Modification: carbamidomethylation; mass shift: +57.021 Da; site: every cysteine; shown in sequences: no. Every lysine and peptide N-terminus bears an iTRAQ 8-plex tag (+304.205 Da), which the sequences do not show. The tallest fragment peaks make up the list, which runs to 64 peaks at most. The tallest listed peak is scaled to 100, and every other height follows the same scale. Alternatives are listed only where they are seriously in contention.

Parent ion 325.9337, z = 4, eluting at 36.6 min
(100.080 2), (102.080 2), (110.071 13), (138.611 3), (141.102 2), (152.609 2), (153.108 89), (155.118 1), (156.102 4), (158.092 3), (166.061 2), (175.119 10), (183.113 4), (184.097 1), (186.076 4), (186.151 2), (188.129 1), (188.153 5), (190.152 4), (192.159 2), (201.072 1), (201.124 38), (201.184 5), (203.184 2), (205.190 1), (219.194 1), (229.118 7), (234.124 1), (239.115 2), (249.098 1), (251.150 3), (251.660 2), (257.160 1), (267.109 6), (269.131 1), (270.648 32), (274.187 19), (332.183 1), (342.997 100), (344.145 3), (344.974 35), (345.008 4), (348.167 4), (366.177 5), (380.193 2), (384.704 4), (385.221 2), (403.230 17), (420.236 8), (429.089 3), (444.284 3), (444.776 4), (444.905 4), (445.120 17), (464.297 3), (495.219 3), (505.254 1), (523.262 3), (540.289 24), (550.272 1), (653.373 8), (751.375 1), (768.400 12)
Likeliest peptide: DIDIHEVR
P(correct): 0.99
Mods: only the fixed ones
Monoisotopic mass: 1299.7090 Da
Bond coverage: 7 of 7
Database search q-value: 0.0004
Measured neutral mass: 1299.706 Da
Residues the ladder does not order: none
Explained peaks: 270.65 (y4^2); 540.29 (y4); 274.19 (y2); 403.23 (y3); 110.07 (Imm-H); 768.40 (y6); 175.12 (y1); 420.24 (b1); 653.37 (y5); 366.18 (int DIH); 384.70 (y6^2); 495.22 (int DIHE); 158.09 (y1-NH3); 523.26 (y4-NH3); 380.19 (int IHE); 385.22 (y3-H2O); 257.16 (y2-NH3); 751.38 (y6-NH3)

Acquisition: Biological source: Rattus rattus. Conditions of this sample: material: INS-1E insulinoma cells; strain: INS-1E. The protein sample was treated with trypsin for digestion. For these measurements the instrument was LTQ Orbitrap Velos and fragmentation was done by HCD.